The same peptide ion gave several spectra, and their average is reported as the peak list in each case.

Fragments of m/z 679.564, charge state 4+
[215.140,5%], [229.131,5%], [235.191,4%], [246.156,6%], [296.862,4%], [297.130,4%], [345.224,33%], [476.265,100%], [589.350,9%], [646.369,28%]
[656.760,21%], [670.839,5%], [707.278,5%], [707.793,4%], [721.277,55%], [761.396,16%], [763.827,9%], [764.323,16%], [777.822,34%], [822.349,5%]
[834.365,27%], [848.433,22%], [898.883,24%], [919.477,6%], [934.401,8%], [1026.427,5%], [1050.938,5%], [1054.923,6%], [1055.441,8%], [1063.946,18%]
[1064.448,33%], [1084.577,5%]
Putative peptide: IENQEGLNNFDEILEASDGIMVAR and a potassium ion in place of a proton (+37.956 Da), position not fixed by the fragments
Certainty: 0.90
Other contenders: -
Protein: Pyruvate kinase I (pykF, P0AD61)
Location: 221-244
Protein's organism: Escherichia coli
Ion assignments: 246.156 = y2 +AR, 345.224 = y3 +V, 476.265 = y4 +M, 589.350 = y5 +I, 646.369 = y6 +G, 761.396 = y7 +D, 848.433 = y8 +S, 919.477 = y9 +A, 822.349 = b7, 229.131 = y2-NH3, 215.140 = a2

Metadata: Sample origin: Escherichia coli. How were the ions fragmented? By HCD.